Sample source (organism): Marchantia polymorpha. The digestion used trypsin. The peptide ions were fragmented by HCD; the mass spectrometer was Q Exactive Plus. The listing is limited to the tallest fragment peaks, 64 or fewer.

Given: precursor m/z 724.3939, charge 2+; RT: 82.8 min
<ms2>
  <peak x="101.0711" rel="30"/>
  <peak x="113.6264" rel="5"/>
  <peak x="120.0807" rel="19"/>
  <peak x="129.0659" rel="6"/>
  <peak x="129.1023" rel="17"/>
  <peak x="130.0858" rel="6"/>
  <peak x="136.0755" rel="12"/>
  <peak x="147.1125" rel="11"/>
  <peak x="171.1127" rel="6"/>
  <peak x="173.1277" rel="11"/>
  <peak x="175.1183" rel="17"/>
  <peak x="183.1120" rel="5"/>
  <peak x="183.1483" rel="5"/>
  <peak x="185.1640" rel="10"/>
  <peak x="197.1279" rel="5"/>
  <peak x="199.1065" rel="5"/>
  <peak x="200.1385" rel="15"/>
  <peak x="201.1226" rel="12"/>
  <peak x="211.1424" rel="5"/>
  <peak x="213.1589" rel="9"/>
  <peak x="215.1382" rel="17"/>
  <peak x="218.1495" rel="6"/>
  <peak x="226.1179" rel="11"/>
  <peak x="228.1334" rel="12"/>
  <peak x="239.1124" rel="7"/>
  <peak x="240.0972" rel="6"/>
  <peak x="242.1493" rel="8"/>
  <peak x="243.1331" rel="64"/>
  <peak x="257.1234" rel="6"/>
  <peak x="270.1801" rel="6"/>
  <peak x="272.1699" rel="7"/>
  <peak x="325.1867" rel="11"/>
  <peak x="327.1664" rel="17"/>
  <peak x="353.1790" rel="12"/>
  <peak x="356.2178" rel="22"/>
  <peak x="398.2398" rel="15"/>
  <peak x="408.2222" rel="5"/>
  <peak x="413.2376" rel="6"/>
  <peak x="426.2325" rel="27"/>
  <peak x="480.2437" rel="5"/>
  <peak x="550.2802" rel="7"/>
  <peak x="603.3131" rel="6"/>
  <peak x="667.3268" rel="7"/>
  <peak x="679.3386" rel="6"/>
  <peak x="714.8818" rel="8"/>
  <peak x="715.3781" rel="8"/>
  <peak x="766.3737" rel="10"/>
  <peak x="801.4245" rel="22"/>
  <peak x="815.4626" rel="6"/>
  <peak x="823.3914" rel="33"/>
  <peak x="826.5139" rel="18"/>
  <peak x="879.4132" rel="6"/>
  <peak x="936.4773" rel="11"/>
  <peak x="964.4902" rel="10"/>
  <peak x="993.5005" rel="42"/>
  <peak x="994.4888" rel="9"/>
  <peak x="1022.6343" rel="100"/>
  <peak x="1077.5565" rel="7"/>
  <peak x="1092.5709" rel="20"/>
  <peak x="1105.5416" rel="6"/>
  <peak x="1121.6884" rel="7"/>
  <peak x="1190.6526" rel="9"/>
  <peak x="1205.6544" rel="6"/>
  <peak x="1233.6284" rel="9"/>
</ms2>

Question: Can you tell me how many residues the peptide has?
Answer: 15 residues.

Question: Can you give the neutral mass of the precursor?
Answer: Mass (neutral) 1446.773 Da, computed as (m/z − 1.00728) × 2.

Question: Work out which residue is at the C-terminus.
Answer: K (lysine).

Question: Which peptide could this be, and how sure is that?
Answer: LEIVGLGSGAAFDAK
Certainty: confident

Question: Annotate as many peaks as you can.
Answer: immonium F at 120.0807, y1-H2O at 129.1023, y1-NH3 at 130.0858, y1 at 147.1125, y2-H2O at 200.1385, y2-NH3 at 201.1226, a2 at 215.1382, y2 at 218.1495, internal GLG at 228.1334, b2 at 243.1331, internal IVG at 270.1801, b3 at 356.2178, y4 at 480.2437, y7 at 679.3386, precursor-H2O(2+) at 715.3781, y8 at 766.3737, y9 at 823.3914, y10 at 936.4773, y11 at 993.5005, y12 at 1092.5709, y13 at 1205.6544

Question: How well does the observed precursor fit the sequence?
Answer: The m/z should be 724.3932 in theory, so the error is +1.0 ppm.

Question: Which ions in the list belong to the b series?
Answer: b2 and b3.

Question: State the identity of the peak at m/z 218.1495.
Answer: At m/z 218.1495 the ion is y2, which denotes the last 2 residues (AK), charge 1+.